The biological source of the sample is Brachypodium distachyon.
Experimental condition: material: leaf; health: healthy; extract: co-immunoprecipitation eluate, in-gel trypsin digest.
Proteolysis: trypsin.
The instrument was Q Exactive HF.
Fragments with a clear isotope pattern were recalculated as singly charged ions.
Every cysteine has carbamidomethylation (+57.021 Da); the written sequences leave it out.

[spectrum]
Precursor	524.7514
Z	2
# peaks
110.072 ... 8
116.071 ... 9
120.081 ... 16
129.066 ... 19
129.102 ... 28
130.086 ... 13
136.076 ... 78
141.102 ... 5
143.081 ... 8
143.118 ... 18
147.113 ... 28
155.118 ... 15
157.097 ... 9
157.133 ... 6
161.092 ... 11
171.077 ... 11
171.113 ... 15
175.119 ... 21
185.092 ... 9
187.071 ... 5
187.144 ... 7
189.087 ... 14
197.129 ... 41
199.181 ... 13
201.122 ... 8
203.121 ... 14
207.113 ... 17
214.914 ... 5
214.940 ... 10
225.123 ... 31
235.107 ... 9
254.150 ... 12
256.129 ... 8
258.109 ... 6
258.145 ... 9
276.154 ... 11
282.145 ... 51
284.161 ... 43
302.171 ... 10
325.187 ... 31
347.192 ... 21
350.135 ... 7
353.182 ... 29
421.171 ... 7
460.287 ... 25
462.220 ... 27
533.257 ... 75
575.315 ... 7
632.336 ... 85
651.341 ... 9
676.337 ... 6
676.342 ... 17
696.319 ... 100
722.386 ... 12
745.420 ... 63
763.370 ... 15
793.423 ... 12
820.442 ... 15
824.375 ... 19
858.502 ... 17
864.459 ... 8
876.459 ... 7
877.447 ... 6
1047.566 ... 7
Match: [-17.0265]-QIGAYADAEK
Chance of being right: 70%
Runners-up: [-17.0265]-QLGAYADAEK, 30%
Measured neutral mass: 1047.488 Da
Peak assignments for the leading candidate:
129.07: GA internal
129.10: y1-H2O
130.09: y1-NH3
136.08: Imm-Y
143.12: IG-CO internal
147.11: y1
171.11: IG internal
187.07: AD internal
197.13: a2
207.11: b2-H2O
225.12: b2
235.11: AY internal
254.15: a3
258.11: ADA internal
258.15: y2-H2O
276.15: y2
282.15: b3
325.19: a4
347.19: y3
350.14: YAD internal
353.18: b4
421.17: AYAD internal
462.22: y4
533.26: y5
696.32: y6
824.38: y8